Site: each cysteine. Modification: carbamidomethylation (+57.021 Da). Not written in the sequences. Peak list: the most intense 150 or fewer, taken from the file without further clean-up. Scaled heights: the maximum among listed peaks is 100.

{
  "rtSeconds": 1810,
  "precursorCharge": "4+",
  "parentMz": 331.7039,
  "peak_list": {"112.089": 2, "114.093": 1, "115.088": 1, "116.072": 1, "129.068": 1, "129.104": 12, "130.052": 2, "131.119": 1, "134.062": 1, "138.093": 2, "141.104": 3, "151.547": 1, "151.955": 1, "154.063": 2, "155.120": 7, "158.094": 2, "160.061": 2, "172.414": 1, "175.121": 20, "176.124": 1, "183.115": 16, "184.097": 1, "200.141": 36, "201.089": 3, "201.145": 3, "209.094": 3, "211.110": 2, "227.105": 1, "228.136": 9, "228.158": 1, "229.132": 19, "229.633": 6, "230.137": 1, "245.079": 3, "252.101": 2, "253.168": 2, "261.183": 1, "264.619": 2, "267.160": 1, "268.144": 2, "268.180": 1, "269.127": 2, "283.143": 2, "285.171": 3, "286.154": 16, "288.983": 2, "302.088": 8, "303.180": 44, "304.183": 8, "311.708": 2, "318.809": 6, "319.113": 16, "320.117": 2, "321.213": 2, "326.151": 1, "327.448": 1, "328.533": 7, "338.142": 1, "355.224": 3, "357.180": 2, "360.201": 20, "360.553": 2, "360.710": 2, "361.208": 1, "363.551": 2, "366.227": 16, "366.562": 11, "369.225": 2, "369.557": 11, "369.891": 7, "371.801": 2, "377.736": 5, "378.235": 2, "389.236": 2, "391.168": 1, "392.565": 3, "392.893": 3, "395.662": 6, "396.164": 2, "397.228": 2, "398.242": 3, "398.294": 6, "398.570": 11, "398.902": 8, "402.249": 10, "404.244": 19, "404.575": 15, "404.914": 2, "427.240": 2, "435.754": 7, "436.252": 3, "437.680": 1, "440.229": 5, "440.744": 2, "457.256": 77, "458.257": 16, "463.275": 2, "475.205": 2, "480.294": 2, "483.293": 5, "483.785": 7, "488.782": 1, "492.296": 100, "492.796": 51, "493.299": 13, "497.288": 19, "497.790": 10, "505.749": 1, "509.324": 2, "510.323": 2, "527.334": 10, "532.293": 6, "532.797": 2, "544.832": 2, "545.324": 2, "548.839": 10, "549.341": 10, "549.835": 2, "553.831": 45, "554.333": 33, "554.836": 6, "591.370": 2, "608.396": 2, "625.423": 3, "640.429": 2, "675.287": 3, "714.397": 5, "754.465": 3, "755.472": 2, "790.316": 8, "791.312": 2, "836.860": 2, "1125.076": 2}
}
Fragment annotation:
- 175.121: y1
- 303.180: y2
- 360.201: y3
- 457.256: y4
- 229.132: y4^2
- 714.397: y6
- 435.754: y7^2
- 492.296: y8^2
- 328.533: y8^3
- 548.839: y9^2
- 366.227: y9^3
- 404.244: y10^3
- 228.136: b2
- 158.094: y1-17
- 285.171: y2-18
- 286.154: y2-17
- 440.229: y4-17
- 427.240: y7-17^2
- 483.293: y8-18^2
- 483.785: y8-17^2
- 211.110: b2-17
- 200.141: a2
- 327.448: precursor-17^4
- 209.094: int EP-18
- 227.105: int EP
- 283.143: int PGQ
- 398.294: int IRK
- 527.334: int IRKE
- 112.089: imm(R-17)
- 176.124: y1 13C
- 201.145: a2 13C
- 229.633: y4^2 13C
- 230.137: y4^2 13C2
- 304.183: y2 13C
- 366.562: y9^3 13C
- 404.575: y10^3 13C
- 436.252: y7^2 13C
- 458.257: y4 13C
- 492.796: y8^2 13C
- 493.299: y8^2 13C2
- 549.341: y9^2 13C
Best candidate: LNIIRKEPGQR
Confidence: near certain
Mods: none
Chemical formula: C57H102N20O16
Calculated monoisotopic mass: 1322.7783 Da
Precursor mass error: +6.2 ppm
Bond coverage: 9 of 10
From protein: Transcription factor ETV6 (ETV6, P41212)
Protein's organism: Homo sapiens
Neutral mass: 1322.786 Da

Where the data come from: This one is from Homo sapiens. Digestion of the proteins employed trypsin. The data were collected using HCD fragmentation.